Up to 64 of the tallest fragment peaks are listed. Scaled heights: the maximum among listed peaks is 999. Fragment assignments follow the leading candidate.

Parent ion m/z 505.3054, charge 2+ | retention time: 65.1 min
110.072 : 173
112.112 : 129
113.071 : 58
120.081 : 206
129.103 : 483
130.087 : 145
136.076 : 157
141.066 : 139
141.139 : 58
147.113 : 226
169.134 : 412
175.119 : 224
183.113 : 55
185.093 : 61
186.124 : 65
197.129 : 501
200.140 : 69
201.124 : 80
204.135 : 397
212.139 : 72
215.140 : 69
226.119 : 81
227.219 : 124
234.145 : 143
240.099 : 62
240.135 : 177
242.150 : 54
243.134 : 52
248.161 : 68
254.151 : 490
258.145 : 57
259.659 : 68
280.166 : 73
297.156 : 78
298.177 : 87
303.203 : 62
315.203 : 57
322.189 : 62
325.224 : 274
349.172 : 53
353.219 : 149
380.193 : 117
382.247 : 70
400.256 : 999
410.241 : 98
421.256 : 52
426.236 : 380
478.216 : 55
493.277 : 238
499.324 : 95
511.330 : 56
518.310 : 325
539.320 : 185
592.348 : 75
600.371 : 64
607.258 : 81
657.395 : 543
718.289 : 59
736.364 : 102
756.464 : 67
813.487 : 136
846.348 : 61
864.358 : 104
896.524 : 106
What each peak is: 147.113 y1, 204.135 y2, 303.203 y3, 400.256 y4, 499.324 y5, 600.371 y6, 657.395 y7, 756.464 y8, 813.487 y9, 197.129 b2, 254.151 b3, 353.219 b4, 410.241 b5, 129.103 y1-H2O, 130.087 y1-NH3, 186.124 y2-H2O, 382.247 y4-H2O, 493.277 b6-H2O, 592.348 b7-H2O, 112.112 a1, 169.134 a2, 325.224 a4, 183.113 int TV-H2O, 201.124 int TV, 240.135 int VGT-H2O, 258.145 int VGT, 280.166 int TVP-H2O, 298.177 int TVP
Ranked matches:
#1 [Delta:H(2)C(2)]-IGGVGTVPVGK (high)
Mods: an acetaldehyde adduct on the N-terminus
Monoisotopic mass: 1008.5968 Da
Intensity explained: 62%
Backbone bonds with an ion: 9 of 10
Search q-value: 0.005
Protein: Elongation factor 1-alpha (eef1a1l3, Q7ZWA1)
Protein positions: 281-291
Observed mass: 1008.596 Da
Stretches of unproven order: I1-G2

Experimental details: The material is from Danio rerio. The proteins were cleaved with trypsin. The technique used to fragment the peptides was HCD.